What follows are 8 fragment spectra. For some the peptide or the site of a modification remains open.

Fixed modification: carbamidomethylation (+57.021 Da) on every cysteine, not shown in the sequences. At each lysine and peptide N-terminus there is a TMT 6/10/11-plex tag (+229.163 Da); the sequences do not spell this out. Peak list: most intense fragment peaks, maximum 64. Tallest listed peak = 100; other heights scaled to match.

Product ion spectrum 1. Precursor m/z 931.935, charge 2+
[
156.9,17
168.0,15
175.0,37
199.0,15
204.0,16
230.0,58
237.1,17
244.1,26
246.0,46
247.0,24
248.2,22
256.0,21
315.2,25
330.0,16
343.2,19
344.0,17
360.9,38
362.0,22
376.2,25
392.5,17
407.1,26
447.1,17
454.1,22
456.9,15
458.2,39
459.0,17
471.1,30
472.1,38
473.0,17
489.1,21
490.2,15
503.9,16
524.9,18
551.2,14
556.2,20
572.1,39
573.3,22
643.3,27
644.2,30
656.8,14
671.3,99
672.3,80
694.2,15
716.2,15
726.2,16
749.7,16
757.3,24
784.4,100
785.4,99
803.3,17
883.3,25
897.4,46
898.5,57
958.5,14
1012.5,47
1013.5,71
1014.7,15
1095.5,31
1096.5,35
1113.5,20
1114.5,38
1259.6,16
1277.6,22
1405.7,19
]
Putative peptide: LDNVLLDTYQDAS(+79.97)S (confidence 0.80); else LDNVLLDTYQDASS(+79.97) (confidence 0.15)
Peak annotations for the first candidate:
  175.0 y2-H3PO4
  246.0 y3-H3PO4
  315.2 a1
  343.2 b1
  344.0 y3
  360.9 y4-H3PO4
  458.2 b2
  459.0 y4
  489.1 y5-H3PO4
  572.1 b3
  643.3 a4
  671.3 b4
  784.4 b5
  883.3 parent-H3PO4++
  897.4 b6
  1012.5 b7
  1095.5 b8-H2O
  1096.5 b8-NH3
  1113.5 b8
  1259.6 b9-NH3

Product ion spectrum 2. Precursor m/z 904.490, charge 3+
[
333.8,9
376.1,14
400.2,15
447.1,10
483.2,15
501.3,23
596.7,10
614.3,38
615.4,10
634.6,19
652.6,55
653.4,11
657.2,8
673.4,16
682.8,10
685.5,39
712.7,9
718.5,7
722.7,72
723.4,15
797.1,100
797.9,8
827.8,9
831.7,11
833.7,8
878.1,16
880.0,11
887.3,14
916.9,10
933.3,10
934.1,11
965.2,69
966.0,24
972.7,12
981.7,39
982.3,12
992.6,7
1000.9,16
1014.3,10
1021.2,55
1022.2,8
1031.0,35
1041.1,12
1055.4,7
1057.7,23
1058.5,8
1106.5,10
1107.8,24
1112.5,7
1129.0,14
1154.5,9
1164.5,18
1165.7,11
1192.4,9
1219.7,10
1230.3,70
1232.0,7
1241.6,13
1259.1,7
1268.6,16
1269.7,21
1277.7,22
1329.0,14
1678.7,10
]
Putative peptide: GLTLAPGLS(+79.97)PARPLFGSDFEK (confidence 0.99)
Peak annotations:
  400.2 b2
  501.3 b3
  614.3 b4
  615.4 b4 M+1
  652.6 y3
  653.4 y3 M+1
  673.4 b12-H3PO4++
  685.5 b5
  722.7 b12++
  797.1 y12++
  827.8 b14++
  831.7 y13-H3PO4++
  965.2 y16-H3PO4++ or y15++
  981.7 b18-H3PO4++
  1014.3 y16++
  1031.0 b18++
  1055.4 b19-H3PO4++
  1058.5 y7
  1106.5 y18++
  1107.8 y19-H3PO4++
  1268.6 y9
  1269.7 b11-H2O

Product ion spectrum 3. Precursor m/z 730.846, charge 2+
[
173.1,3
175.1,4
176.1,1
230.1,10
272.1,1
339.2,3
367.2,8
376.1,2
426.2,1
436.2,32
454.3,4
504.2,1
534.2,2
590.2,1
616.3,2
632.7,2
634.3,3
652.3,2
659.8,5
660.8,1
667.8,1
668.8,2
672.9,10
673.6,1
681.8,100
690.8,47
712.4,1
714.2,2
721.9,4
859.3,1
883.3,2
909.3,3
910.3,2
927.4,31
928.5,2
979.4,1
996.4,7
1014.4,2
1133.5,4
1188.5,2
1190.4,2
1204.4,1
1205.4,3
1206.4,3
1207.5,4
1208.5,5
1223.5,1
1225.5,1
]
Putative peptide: HS(+79.97)PTPQQSNR (confidence 0.98)
Peak annotations:
  175.1 y1
  339.2 a1
  367.2 b1
  436.2 b2-H3PO4
  534.2 b2
  634.3 b4-H3PO4
  681.8 parent-H3PO4++
  714.2 b4-H2O
  721.9 parent-H2O++
  859.3 b6-H3PO4
  909.3 y8-H2O
  927.4 y8
  928.5 y8 M+1
  996.4 y9-H3PO4
  1188.5 b9-H3PO4

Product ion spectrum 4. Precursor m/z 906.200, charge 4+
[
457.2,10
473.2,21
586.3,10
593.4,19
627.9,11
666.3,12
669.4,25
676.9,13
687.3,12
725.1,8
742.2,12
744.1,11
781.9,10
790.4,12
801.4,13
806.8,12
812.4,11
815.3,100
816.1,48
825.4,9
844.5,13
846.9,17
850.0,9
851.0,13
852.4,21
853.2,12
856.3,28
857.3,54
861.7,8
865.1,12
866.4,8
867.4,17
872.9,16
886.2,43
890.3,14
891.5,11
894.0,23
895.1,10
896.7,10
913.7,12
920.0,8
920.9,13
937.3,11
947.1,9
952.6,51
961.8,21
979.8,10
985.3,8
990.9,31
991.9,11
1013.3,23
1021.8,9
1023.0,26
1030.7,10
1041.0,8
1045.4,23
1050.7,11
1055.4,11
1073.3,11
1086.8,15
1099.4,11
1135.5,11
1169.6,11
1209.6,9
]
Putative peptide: TS(+79.97)SVPEYVYNLHLVENDFVGGRS(+79.97)PVPK (confidence 0.60); else TSS(+79.97)VPEYVYNLHLVENDFVGGRS(+79.97)PVPK (confidence 0.20); else T(+79.97)SSVPEYVYNLHLVENDFVGGRS(+79.97)PVPK (confidence 0.15)
Peak annotations for the first candidate:
  473.2 y2
  586.3 b4-H3PO4
  666.3 b4-H2O
  669.4 y4
  801.4 b12-H3PO4++
  812.4 b6-H3PO4
  952.6 b23-H3PO4+++
  985.3 b23+++
  1030.7 y16++

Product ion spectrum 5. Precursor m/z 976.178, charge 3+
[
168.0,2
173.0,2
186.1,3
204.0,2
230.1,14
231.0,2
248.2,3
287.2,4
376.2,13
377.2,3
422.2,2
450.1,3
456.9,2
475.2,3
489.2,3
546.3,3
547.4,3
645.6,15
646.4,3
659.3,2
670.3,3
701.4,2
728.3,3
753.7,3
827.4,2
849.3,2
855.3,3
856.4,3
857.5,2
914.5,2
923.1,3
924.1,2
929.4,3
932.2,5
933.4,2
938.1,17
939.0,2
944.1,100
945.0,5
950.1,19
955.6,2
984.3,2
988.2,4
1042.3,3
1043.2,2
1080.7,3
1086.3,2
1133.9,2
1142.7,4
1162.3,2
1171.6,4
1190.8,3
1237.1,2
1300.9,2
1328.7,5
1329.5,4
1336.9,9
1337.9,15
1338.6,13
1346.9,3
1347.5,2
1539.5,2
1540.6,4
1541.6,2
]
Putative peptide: GYGYGQGAGTLS(+79.97)TDKGESLGIK (confidence 0.40); else GYGYGQGAGT(+79.97)LSTDKGESLGIK (confidence 0.25); else GYGYGQGAGTLSTDKGES(+79.97)LGIK (confidence 0.20); else GYGYGQGAGTLST(+79.97)DKGESLGIK (confidence 0.10)
Peak annotations for the first candidate:
  287.2 b1
  376.2 y1
  377.2 y1 M+1
  422.2 a2
  450.1 b2
  546.3 y3
  645.6 y8++
  659.3 y4
  670.3 b4
  855.3 b6
  914.5 y7-H2O
  1042.3 b17-H3PO4++
  1539.5 b14-H3PO4

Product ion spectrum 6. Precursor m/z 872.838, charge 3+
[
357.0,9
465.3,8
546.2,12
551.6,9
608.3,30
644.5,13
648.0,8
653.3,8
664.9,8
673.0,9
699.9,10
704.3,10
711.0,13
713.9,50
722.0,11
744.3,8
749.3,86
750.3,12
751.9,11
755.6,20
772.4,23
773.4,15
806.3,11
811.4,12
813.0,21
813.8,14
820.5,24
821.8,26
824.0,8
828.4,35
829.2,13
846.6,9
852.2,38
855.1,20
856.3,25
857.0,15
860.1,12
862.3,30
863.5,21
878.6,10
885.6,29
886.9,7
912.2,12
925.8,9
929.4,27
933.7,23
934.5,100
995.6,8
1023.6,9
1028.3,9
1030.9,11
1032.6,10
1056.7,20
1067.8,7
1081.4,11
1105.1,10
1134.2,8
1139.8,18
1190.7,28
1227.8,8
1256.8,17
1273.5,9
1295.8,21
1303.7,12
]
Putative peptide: KFS(+79.97)LDALITNILPFEK (confidence 0.99)
Peak annotations:
  608.3 b7-H3PO4++
  664.9 b8-H3PO4++
  713.9 b8++
  744.3 y11++
  749.3 y4
  750.3 y4 M+1
  772.4 b10-H3PO4++
  821.8 b10++
  862.3 y5
  885.6 b12-H3PO4++
  934.5 b12++
  1056.7 b14++
  1190.7 y8
  1303.7 y9

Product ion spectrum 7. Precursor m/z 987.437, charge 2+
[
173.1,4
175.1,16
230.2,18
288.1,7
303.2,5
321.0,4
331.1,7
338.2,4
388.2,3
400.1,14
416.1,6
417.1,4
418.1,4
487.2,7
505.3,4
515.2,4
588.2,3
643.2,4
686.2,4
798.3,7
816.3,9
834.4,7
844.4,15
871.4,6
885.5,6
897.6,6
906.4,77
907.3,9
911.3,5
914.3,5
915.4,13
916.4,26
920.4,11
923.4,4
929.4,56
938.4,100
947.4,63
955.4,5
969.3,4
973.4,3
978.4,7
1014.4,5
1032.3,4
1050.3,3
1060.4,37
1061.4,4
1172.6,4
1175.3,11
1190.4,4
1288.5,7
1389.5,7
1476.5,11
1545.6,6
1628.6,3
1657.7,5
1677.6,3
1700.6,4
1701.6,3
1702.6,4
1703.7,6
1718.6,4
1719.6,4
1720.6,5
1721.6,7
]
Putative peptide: TSST(+79.97)LDSEGTFNSYR (confidence 0.55); else TSS(+79.97)TLDSEGTFNSYR (confidence 0.35); else TS(+79.97)STLDSEGTFNSYR (confidence 0.05)
Peak annotations for the first candidate:
  175.1 y1
  303.2 a1
  321.0 y2-NH3
  331.1 b1
  338.2 y2
  400.1 b2-H2O
  418.1 b2
  487.2 b3-H2O
  505.3 b3
  816.3 b6-H3PO4
  844.4 y7
  914.3 b6
  938.4 parent-H3PO4++
  955.4 y8-H2O
  978.4 parent-H2O++
  1032.3 b8-H3PO4
  1060.4 y9
  1061.4 y9 M+1
  1175.3 y10
  1190.4 b10-H3PO4
  1545.6 y14-H3PO4

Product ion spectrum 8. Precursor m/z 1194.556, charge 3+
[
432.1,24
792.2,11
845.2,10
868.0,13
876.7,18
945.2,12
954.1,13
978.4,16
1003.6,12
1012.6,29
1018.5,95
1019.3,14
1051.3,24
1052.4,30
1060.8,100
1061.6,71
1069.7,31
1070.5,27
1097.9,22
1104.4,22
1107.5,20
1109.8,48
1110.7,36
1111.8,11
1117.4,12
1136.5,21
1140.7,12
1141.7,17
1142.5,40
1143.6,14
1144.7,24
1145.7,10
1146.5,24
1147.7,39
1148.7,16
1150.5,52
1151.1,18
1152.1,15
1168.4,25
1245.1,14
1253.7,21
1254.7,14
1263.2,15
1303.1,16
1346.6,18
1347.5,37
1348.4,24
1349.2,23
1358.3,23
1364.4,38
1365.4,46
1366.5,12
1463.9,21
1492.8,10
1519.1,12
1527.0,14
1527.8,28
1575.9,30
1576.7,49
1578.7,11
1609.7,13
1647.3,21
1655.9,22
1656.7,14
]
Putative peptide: unidentified

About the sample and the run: Sample source (organism): Homo sapiens. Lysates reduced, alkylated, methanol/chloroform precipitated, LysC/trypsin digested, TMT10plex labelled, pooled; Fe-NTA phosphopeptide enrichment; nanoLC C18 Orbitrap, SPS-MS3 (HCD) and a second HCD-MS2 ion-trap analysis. Spectra were acquired on Orbitrap Fusion. MS2 resolution: low (0.5 m/z tolerance).